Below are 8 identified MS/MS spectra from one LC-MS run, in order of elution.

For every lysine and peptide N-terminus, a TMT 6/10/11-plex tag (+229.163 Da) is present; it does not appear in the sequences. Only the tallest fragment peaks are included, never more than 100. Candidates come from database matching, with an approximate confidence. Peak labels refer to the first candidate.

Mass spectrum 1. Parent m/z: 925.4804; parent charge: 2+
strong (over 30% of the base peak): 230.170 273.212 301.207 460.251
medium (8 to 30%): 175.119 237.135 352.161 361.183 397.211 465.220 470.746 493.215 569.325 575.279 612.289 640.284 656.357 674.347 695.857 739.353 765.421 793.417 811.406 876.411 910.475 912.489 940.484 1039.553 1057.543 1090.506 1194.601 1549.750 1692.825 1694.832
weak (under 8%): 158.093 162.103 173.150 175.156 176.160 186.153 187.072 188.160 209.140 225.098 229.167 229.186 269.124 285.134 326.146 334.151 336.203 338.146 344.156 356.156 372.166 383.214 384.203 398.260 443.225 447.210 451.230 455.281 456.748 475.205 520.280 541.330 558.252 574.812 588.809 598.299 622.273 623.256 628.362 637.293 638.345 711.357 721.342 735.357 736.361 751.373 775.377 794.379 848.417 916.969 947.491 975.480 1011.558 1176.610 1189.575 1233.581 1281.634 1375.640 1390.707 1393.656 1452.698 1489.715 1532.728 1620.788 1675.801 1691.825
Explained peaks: 175.12: y1 +R, 361.18: y3 +GE, 460.25: y4 +V, 575.28: y5 +D, 674.35: y6 +V, 811.41: y7 +H, 910.48: y8 +V, 1057.54: y9 +F, 1194.60: y10 +H, 1281.63: y11 +S, 1452.70: y13 +GN, 1549.75: y14 +P, 775.38: y14^2, 301.21: b1 +A, 398.26: b2 +P, 455.28: b3 +G, 569.33: b4 +N, 656.36: b5 +S, 793.42: b6 +H, 940.48: b7 +F, 470.75: b7^2, 1039.55: b8 +V, 520.28: b8^2, 1176.61: b9 +H, 588.81: b9^2, 638.35: b10^2 +V, 1390.71: b11 +D, 695.86: b11^2, 158.09: y1-17, 344.16: y3-17, 443.23: y4-17, 558.25: y5-17, 794.38: y7-17, 1532.73: y14-17, 273.21: a1, 541.33: a4, 628.36: a5, 765.42: a6, 912.49: a7, 1011.56: a8, 916.97: precursor-17^2, 187.07: int GE, 209.14: int VH-28, 225.10: int SH, 237.14: int VH, 269.12: int PGN, 285.13: int HF, 336.20: int VHV, 352.16: int HVD, 356.16: int PGNS, 372.17: int SHF, 384.20: int HFV, 451.23: int VHVD, 493.22: int PGNSH, 640.28: int PGNSHF, 230.17: cleaved tag
Proposed peptides:
#1 APGNSHFVHVDVGER - very strong, 99%
Share of listed intensity explained: 78%
Source protein: Thioredoxin domain-containing protein 17 (cl, Q9VMQ9)
Observed mass: 1848.946 Da

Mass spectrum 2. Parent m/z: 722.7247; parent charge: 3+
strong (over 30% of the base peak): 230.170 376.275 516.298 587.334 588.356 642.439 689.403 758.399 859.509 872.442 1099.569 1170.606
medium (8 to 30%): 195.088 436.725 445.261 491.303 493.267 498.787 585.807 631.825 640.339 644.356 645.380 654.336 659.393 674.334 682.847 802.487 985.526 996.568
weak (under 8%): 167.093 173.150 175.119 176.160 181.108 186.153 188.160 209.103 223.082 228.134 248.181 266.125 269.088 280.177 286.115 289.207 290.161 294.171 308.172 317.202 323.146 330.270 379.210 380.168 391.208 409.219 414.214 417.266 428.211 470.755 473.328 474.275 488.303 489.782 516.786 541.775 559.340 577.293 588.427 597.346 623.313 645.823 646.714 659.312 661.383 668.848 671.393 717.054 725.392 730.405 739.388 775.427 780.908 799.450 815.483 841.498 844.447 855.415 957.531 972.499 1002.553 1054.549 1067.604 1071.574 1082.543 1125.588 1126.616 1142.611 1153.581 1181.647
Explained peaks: 376.28: y1 +K, 491.30: y2 +D, 588.36: y3 +P, 689.40: y4 +T, 802.49: y5 +I, 859.51: y6 +G, 996.57: y7 +H, 498.79: y7^2, 1067.60: y8 +A, 1181.65: y9 +N, 317.20: b1 +S, 445.26: b2 +Q, 516.30: b3 +A, 587.33: b4 +A, 644.36: b5 +G, 758.40: b6 +N, 872.44: b7 +N, 985.53: b8 +L, 1099.57: b9 +N, 1170.61: b10 +A, 654.34: b11^2 +H, 682.85: b12^2 +G, 739.39: b13^2 +I, 474.28: y2-17, 671.39: y4-18, 841.50: y6-18, 489.78: y7-18^2, 855.42: b7-17, 1082.54: b9-17, 1153.58: b10-17, 645.82: b11-17^2, 674.33: b12-17^2, 780.91: b14-18^2, 289.21: a1, 417.27: a2, 488.30: a3, 559.34: a4, 730.41: a6, 844.45: a7, 957.53: a8, 1071.57: a9, 1142.61: a10, 717.05: precursor-17^3, 167.09: int HG-28, 181.11: int AH-28, 195.09: int HG, 209.10: int AH, 228.13: int NL, 266.13: int AHG, 286.12: int GNN, 308.17: int HGI, 323.15: int NAH, 379.21: int AHGI, 380.17: int NAHG, 409.22: int HGIT, 230.17: cleaved tag
Proposed peptides:
#1 SQAAGNNLNAHGITPDK - very strong, 99%
Share of listed intensity explained: 77%
Observed mass: 2165.152 Da

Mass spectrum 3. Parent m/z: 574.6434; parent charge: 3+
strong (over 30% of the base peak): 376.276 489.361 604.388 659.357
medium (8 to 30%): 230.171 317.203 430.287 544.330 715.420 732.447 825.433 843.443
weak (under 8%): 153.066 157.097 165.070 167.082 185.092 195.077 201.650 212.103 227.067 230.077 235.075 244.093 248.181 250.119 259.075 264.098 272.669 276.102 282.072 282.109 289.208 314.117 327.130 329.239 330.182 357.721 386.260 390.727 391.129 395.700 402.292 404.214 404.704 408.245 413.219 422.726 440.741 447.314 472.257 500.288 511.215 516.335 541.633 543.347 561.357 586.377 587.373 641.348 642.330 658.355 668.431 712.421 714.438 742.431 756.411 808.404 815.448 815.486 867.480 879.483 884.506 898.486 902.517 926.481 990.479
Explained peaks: 376.28: y1 +K, 489.36: y2 +L, 604.39: y3 +D, 732.45: y4 +Q, 879.48: y5 +M(ox), 317.20: b1 +S, 430.29: b2 +I, 544.33: b3 +N, 659.36: b4 +D, 756.41: b5 +P, 843.44: b6 +S, 990.48: b7 +M(ox), 586.38: y3-18, 714.44: y4-18, 715.42: y4-17, 357.72: y4-18^2, 815.49: y5-64, 902.52: y6-64, 641.35: b4-18, 642.33: b4-17, 825.43: b6-18, 926.48: b7-64, 289.21: a1, 402.29: a2, 516.34: a3, 815.45: a6, 157.10: int PS-28, 167.08: int PS-18, 185.09: int PS, 230.08: int ND, 235.08: int SM(ox), 244.09: int QD, 276.10: int M(ox)Q, 327.13: int NDP, 391.13: int M(ox)QD, 230.17: cleaved tag
Proposed peptides:
#1 SINDPSM(ox)QDLK - very strong, 99%
Share of listed intensity explained: 85%
Observed mass: 1720.908 Da

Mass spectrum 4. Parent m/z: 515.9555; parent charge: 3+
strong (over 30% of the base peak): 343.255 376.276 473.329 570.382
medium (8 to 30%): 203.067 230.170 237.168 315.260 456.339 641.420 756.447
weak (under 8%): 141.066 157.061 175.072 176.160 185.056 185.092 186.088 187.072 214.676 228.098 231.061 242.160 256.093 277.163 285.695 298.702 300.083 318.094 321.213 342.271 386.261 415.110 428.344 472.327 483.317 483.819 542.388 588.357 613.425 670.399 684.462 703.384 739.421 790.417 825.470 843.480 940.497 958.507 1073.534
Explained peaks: 376.28: y1 +K, 473.33: y2 +P, 237.17: y2^2, 588.36: y3 +D, 703.38: y4 +D, 790.42: y5 +S, 343.26: b1 +I, 456.34: b2 +I, 570.38: b3 +N, 641.42: b4 +A, 756.45: b5 +D, 843.48: b6 +S, 958.51: b7 +D, 1073.53: b8 +D, 739.42: b5-17, 825.47: b6-18, 940.50: b7-18, 315.26: a1, 428.34: a2, 542.39: a3, 613.43: a4, 175.07: int DS-28, 185.06: int DS-18, 186.09: int NA, 187.07: int AD, 203.07: int DS, 231.06: int DD, 300.08: int DSD-18, 318.09: int DSD, 230.17: cleaved tag
Proposed peptides:
#1 IINADSDDPK - very strong, 99%
Share of listed intensity explained: 92%
Source protein: 26S proteasome regulatory subunit 7 (Rpt1, Q7KMQ0)
Observed mass: 1544.845 Da

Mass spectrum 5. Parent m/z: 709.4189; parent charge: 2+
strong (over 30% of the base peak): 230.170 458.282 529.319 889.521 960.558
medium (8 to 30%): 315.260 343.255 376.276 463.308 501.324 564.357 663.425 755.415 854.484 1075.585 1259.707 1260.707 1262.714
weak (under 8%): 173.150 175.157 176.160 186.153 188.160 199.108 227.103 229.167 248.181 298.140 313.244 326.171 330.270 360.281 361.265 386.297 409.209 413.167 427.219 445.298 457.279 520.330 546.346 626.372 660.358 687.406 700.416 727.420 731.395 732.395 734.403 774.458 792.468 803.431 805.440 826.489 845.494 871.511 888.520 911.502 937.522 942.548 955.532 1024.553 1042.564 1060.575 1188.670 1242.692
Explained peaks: 376.28: y1 +K, 463.31: y2 +S, 564.36: y3 +T, 663.43: y4 +V, 792.47: y5 +E, 889.52: y6 +P, 960.56: y7 +A, 1075.59: y8 +D, 343.26: b1 +L, 458.28: b2 +D, 529.32: b3 +A, 626.37: b4 +P, 755.42: b5 +E, 854.48: b6 +V, 955.53: b7 +T, 1042.56: b8 +S, 445.30: y2-18, 546.35: y3-18, 774.46: y5-18, 871.51: y6-18, 942.55: y7-18, 937.52: b7-18, 1024.55: b8-18, 315.26: a1, 501.32: a3, 727.42: a5, 826.49: a6, 700.42: precursor-18^2, 199.11: int PE-28, 227.10: int PE, 298.14: int APE, 326.17: int PEV, 413.17: int DAPE, 427.22: int PEVT, 230.17: cleaved tag
Proposed peptides:
#1 LDAPEVTSK - very strong, 99%
Share of listed intensity explained: 82%
Observed mass: 1416.823 Da

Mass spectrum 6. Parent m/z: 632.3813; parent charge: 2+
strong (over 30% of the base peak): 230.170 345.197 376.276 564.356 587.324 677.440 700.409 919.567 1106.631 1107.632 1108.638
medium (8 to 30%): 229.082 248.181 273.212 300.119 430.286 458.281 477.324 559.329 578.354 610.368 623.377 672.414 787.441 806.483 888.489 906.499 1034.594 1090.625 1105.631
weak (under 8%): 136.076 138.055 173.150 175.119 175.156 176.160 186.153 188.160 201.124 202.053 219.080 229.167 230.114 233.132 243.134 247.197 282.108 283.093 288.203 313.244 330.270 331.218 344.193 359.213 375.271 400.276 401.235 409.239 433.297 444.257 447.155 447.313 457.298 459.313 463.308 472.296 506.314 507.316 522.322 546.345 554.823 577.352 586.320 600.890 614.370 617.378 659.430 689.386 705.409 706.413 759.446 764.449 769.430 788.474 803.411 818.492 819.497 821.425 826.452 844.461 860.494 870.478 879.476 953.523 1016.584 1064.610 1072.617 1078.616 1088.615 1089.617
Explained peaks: 376.28: y1 +K, 477.32: y2 +T, 564.36: y3 +S, 677.44: y4 +L, 806.48: y5 +E, 919.57: y6 +L, 345.20: b1 +D, 458.28: b2 +L, 587.32: b3 +E, 700.41: b4 +L, 787.44: b5 +S, 888.49: b6 +T, 459.31: y2-18, 546.35: y3-18, 659.43: y4-18, 788.47: y5-18, 769.43: b5-18, 870.48: b6-18, 430.29: a2, 559.33: a3, 672.41: a4, 759.45: a5, 860.49: a6, 623.38: precursor-18^2, 201.12: int LS, 243.13: int LE, 230.17: cleaved tag
Proposed peptides:
#1 DLELSTK - very strong, 99%
Share of listed intensity explained: 59%
Source protein: RH13070p (mRpS28, Q8SX15)
Observed mass: 1262.748 Da

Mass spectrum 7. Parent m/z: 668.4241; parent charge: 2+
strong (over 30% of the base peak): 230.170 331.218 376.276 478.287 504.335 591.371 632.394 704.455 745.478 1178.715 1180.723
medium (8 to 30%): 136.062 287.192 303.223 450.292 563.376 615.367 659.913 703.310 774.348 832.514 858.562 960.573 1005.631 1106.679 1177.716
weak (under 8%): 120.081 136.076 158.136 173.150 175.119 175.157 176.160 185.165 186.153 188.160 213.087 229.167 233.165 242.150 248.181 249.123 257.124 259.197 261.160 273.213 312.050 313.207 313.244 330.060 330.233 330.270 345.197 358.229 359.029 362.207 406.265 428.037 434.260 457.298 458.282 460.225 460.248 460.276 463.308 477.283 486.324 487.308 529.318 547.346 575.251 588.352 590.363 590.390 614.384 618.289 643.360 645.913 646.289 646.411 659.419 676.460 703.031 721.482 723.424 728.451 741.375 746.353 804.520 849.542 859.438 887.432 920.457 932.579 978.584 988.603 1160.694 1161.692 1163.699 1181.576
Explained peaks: 376.28: y1 +K, 504.34: y2 +Q, 632.39: y3 +Q, 745.48: y4 +I, 858.56: y5 +I, 1005.63: y6 +F, 331.22: b1 +T, 478.29: b2 +F, 591.37: b3 +I, 704.46: b4 +I, 832.51: b5 +Q, 960.57: b6 +Q, 486.32: y2-18, 487.31: y2-17, 614.38: y3-18, 615.37: y3-17, 728.45: y4-17, 988.60: y6-17, 460.28: b2-18, 303.22: a1, 450.29: a2, 563.38: a3, 676.46: a4, 804.52: a5, 932.58: a6, 659.42: precursor-18^2, 659.91: precursor-17^2, 233.17: int FI-28, 242.15: int IQ, 257.12: int QQ, 261.16: int FI, 120.08: Imm-F, 230.17: cleaved tag
Proposed peptides:
#1 TFIIQQK - very strong, 99%
Share of listed intensity explained: 67%
Observed mass: 1334.834 Da

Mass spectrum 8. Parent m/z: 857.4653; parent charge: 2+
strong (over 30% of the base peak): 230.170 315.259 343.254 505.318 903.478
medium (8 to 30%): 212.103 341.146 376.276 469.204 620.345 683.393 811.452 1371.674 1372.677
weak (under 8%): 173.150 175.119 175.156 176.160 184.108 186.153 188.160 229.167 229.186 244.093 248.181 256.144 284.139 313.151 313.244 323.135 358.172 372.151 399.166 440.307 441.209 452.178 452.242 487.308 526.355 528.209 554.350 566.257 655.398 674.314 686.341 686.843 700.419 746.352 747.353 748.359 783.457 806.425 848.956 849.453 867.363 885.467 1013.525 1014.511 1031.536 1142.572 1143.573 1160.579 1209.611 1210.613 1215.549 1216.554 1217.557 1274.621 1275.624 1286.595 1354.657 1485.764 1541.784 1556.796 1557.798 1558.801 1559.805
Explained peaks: 376.28: y1 +K, 505.32: y2 +E, 620.35: y3 +D, 806.43: y4 +W, 903.48: y5 +P, 452.24: y5^2, 1031.54: y6 +Q, 1160.58: y7 +E, 1274.62: y8 +N, 1371.67: y9 +P, 686.34: y9^2, 343.25: b1 +L, 440.31: b2 +P, 554.35: b3 +N, 683.39: b4 +E, 811.45: b5 +Q, 1209.61: b8 +PWD, 487.31: y2-18, 885.47: y5-18, 1013.53: y6-18, 1014.51: y6-17, 1142.57: y7-18, 1354.66: y9-17, 315.26: a1, 526.36: a3, 655.40: a4, 783.46: a5, 848.96: precursor-17^2, 184.11: int PN-28, 212.10: int PN, 244.09: int NE, 256.14: int PW-28, 284.14: int PW, 323.14: int PNE-18, 341.15: int PNE, 372.15: int NEQ, 399.17: int PWD, 469.20: int PNEQ, 528.21: int PWDE, 566.26: int PNEQP, 230.17: cleaved tag, 686.84: y9^2 M+1, 849.45: precursor-17^2 M+1, 1143.57: y7-18 M+1, 1210.61: b8 M+1, 1275.62: y8 M+1, 1372.68: y9 M+1
Proposed peptides:
#1 LPNEQPWDEK - very strong, 99%
Share of listed intensity explained: 86%
Source protein: Large ribosomal subunit protein uL18m (mRpL18, Q9XY36)
Observed mass: 1712.916 Da

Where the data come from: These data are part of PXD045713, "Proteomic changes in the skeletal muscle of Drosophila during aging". Species: Drosophila melanogaster. The study asks how the skeletal muscle proteome of Drosophila changes with age, as part of work on the ubiquitin-conjugating enzyme UBE2D/eff in proteostasis. Thoraces from young (1-week) and old (8-week) male w1118 flies (5 biological replicates each) were TMT-labelled, pooled and fractionated, so every run holds all samples. Sample conditions: run type: fraction series; strain: w1118; material: thorax (skeletal muscle), male; mixed conditions: age 1 week and 8 weeks; fraction: 13. The enzyme used for digestion was trypsin. Fragmentation was carried out by HCD, with Orbitrap Fusion as the instrument.